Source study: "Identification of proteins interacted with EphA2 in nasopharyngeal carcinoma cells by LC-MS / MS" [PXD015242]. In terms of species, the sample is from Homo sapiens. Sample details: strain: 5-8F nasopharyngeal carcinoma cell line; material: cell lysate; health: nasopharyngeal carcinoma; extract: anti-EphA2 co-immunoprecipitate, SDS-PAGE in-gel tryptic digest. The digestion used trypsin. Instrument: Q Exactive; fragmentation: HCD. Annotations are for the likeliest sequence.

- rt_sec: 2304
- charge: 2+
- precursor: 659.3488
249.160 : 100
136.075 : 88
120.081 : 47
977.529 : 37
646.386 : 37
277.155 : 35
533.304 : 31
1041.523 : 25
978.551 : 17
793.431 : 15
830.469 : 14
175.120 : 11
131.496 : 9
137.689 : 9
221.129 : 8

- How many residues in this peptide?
  The peptide has 11 residues.

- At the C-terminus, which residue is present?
  That is arginine (R).

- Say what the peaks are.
  F immonium 120.08 | Y immonium 136.08 | y1 175.12 | a2 249.16 | b2 277.16 | y5 533.30 | y6 646.39 | y7 793.43 | y8-CH4SO 830.47 | y9 1041.52

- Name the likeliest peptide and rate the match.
  YIFTM(ox)LSSLAR
Probability correct: 0.99

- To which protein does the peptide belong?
  DNA topoisomerase 2-alpha (TOP2A, P11388), residues 805 to 815.

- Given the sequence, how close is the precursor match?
  Error +2.4 ppm vs. calculated m/z 659.3472.